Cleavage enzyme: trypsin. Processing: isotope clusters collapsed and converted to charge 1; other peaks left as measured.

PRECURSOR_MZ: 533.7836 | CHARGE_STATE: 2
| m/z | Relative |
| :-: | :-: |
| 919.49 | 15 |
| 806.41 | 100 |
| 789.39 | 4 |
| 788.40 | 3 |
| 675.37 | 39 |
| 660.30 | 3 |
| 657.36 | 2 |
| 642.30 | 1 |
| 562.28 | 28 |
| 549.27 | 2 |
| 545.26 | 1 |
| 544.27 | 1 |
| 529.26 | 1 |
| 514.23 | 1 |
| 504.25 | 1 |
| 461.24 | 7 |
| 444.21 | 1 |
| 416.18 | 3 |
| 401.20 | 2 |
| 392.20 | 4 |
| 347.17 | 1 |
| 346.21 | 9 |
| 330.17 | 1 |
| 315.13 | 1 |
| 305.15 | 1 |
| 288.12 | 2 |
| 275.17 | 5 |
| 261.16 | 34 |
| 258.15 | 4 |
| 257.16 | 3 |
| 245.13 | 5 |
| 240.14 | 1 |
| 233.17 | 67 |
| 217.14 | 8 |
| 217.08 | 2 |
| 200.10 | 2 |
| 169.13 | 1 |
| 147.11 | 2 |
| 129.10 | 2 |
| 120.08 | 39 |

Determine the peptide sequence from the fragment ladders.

Precursor m/z 533.7836 at 2+ works out to 1065.553 Da neutral mass.

y-ion series, C-terminus onward, starting at 19.018 (water plus a proton):
y1 147.11: +128.09 = K
y2 275.17: +128.06 = Q
y3 346.21: +71.04 = A
y4 461.24: +115.03 = D
y5 562.28: +101.04 = T
y6 675.37: +113.09 = L/I
y7 806.41: +131.04 = M
y8 919.49: +113.08 = L/I
Taking the last y ion from MH+ leaves 147.07 = F

b ladder, read from the N-terminal end, beginning with a proton (1.007):
b2 261.16: +260.15 = a gap that could be F + L/I
b3 392.20: +131.04 = M

FLMLTDAQK matches; calculated mass 1065.553 Da. Telling L from I takes more than these masses.

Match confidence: very strong
Ions assigned:
| m/z | ion |
|---|---|
| 147.11 | y1 |
| 275.17 | y2 |
| 346.21 | y3 |
| 461.24 | y4 |
| 562.28 | y5 |
| 675.37 | y6 |
| 806.41 | y7 |
| 919.49 | y8 |
| 261.16 | b2 |
| 392.20 | b3 |
| 129.10 | y1-H2O |
| 257.16 | y2-H2O |
| 258.15 | y2-NH3 |
| 444.21 | y4-NH3 |
| 544.27 | y5-H2O |
| 545.26 | y5-NH3 |
| 657.36 | y6-H2O |
| 788.40 | y7-H2O |
| 789.39 | y7-NH3 |
| 233.17 | a2 |
| 200.10 | int(AQ) |
| 217.08 | int(TD) |
| 217.14 | int(LM-CO) |
| 245.13 | int(LM) |
| 288.12 | int(TDA) |
| 315.13 | int(DAQ) |
| 330.17 | int(LTD) |
| 401.20 | int(LTDA) |
| 416.18 | int(TDAQ) |
| 120.08 | imm F |